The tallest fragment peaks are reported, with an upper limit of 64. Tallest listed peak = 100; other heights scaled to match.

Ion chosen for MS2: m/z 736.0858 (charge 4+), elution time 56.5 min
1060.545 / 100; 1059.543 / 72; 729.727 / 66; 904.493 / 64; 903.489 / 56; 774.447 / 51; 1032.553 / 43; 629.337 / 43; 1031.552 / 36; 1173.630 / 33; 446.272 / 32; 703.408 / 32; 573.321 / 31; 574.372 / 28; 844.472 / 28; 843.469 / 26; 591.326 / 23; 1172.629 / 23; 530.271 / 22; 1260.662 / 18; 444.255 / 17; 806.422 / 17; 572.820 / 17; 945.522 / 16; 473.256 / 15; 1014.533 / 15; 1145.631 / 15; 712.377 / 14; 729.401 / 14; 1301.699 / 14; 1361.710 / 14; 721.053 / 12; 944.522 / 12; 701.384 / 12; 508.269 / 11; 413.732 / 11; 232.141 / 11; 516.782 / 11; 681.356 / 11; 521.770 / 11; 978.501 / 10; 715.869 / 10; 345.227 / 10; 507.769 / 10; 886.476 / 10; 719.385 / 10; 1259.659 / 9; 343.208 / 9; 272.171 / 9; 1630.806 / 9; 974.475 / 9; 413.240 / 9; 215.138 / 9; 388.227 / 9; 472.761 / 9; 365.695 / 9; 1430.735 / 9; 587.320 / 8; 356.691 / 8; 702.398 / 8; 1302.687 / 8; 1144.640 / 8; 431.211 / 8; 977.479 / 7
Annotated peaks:
mz,ion
272.171,y(2) +PR
343.208,y(3) +A
444.255,y(4) +T
591.326,y(5) +F
719.385,y(6) +Q
806.422,y(7) +S
573.321,y(5)-H2O
Best candidate: GGYDGYRPSFSNTPNSGYSQSQFTAPR (about even)
Measured neutral mass: 2940.314 Da
Apparently also in the isolation window: RSTQGVTLTDLQEAEKTIGR (3+), giving y(2) 232.141, y(3) 345.227, y(4) 446.272, b(5) 530.271, y(5) 574.372, b(6) 629.337, y(6) 703.408, y(7) 774.447, b(8) 843.469, y(8) 903.489, b(9) 944.522, y(9) 1031.552, b(10) 1059.543, y(10) 1144.640, b(11) 1172.629, y(11) 1259.659

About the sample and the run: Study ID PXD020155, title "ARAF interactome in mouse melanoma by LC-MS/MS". The biological source of the sample is Mus musculus. Conditions of this sample: strain: NRAS-mutated mouse melanoma cells; material: cultured melanoma cells; medium: HAM F-12 with 10% fetal bovine serum; extract: anti-ARAF immunoprecipitation, on-bead tryptic digest. Peptides were generated by digestion with trypsin. Instrument used: Q Exactive HF-X. Fragmentation used: HCD.